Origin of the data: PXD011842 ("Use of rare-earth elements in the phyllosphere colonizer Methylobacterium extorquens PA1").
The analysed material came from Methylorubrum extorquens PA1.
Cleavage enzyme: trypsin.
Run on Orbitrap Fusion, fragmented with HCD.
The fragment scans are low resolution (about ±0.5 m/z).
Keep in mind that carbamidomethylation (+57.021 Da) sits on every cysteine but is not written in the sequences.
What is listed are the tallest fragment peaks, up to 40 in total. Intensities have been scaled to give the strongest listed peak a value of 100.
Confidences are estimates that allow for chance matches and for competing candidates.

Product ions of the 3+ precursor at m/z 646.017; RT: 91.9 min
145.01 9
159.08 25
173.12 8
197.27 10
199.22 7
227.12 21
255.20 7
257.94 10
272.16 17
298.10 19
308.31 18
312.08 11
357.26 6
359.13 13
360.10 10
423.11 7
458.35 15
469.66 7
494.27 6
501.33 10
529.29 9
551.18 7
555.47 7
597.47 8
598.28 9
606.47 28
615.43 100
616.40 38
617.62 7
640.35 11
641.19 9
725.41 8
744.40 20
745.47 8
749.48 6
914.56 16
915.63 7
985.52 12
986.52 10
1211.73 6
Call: TAWVAPVPEAGLEPFVPR
Estimated confidence: near certain
Mods: none
Calculated mass: 1935.0254 Da
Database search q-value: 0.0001
Protein match: 6-phosphogluconolactonase (pgl, A0AAX3WF88)
Location: 168-185
Protein's organism: Methylorubrum extorquens
Stretches of unproven order: T1-A2, V4-A5, P6-V7, P8-E9, G11-L12, P14-V16, P17-R18
Assignments:
ion	m/z
a2	145.01
Imm-W	159.08
b2	173.12
y2-NH3	255.20
y2	272.16
y5²⁺	308.31
b3	359.13
y4-NH3 or a5	501.33
b5	529.29
y11²⁺	606.47
y5	615.43
y5+i	616.40
prec-H2O³⁺	640.35
b7	725.41
y6	744.40
y6+i	745.47
y8	914.56
y8+i	915.63
y9	985.52
y11	1211.73